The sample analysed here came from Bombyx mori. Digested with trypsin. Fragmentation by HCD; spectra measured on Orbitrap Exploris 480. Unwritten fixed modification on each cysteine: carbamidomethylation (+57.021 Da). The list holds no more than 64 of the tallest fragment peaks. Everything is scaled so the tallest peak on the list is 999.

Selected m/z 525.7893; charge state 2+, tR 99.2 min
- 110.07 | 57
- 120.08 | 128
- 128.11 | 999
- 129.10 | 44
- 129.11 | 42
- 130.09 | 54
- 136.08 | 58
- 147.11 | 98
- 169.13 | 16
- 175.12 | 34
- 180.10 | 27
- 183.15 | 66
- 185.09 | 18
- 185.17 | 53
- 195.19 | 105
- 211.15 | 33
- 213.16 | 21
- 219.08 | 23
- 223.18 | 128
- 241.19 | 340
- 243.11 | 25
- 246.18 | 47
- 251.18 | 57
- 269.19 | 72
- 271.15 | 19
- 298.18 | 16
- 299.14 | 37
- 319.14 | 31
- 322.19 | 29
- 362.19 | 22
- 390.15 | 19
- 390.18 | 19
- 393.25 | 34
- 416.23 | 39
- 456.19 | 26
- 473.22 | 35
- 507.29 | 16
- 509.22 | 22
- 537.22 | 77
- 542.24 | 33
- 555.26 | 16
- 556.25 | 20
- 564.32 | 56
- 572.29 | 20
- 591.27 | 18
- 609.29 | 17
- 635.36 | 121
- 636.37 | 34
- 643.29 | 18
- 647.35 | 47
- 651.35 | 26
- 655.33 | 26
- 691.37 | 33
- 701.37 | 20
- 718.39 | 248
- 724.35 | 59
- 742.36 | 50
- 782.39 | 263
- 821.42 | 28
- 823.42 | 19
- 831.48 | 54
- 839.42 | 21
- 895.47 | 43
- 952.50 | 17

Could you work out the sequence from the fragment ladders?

With m/z 525.7893 and charge 2+, the precursor has a neutral mass of 1049.564 Da.

y series (read from the C-terminus; start 19.018, water plus a proton):
y1 147.11: +128.09 = K
y2 246.18: +99.07 = V
y3 393.25: +147.07 = F
y4 507.29: +114.04 = N
y5 564.32: +57.03 = G
y6 635.36: +71.04 = A
y7 782.39: +147.03 = M(+15.99)
y8 895.47: +113.08 = L/I
Gap between the last y ion and the whole peptide (MH+): 155.10 = L/I with the terminal +42.01

So the match is [Acetyl]-LIM[Oxidation]AGNFVK, and its mass works out to 1049.558 Da. The mass differences alone cannot distinguish L from I.

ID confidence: 85%
Ions assigned: y1 = 147.11; y2 = 246.18; y3 = 393.25; y4 = 507.29; y5 = 564.32; y6 = 635.36; y7 = 782.39; y8 = 895.47; b2 = 269.19; y1-H2O = 129.10; y1-NH3 = 130.09; y7-CH4SO = 718.39; y8-CH4SO = 831.48; b2-H2O = 251.18; a1 = 128.11; a2 = 241.19; M[Oxidation]A internal = 219.08; AGN internal = 243.11; GNF internal = 319.14; M[Oxidation]AGN internal = 390.15; AGNF internal = 390.18; imm. F = 120.08